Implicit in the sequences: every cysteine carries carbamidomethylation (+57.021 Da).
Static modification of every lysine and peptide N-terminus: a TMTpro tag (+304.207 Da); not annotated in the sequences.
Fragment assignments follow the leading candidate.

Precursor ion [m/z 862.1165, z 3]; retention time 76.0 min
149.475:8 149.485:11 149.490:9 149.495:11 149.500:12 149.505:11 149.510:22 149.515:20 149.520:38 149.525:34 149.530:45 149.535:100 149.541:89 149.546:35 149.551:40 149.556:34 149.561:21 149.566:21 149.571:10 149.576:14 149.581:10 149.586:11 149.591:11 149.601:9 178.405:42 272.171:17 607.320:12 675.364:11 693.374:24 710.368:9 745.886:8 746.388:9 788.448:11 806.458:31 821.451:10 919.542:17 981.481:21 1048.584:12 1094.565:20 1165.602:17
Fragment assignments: y2 at 272.171 | y5 at 607.320 | b4-H2O at 675.364 | b4 at 693.374 | b5-H2O at 788.448 | b5 at 806.458 | y7 at 821.451 | b6 at 919.542 | y8 at 981.481 | b7 at 1048.584 | y9 at 1094.565 | y10 at 1165.602
Possible identities:
#1 EATSILEENQALCTITSFPR (0.99)
Chemical formula: C105[13C]7H183N27[15N]2O38S; Precursor mass error: +3.9 ppm; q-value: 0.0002; Order not fixed by the main ion series: E1-S4, E8-Q10, T14-I15, T16-F18, P19-R20

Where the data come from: Sample: Homo sapiens. Digestion enzyme: trypsin. Instrument: Orbitrap Fusion Lumos, HCD.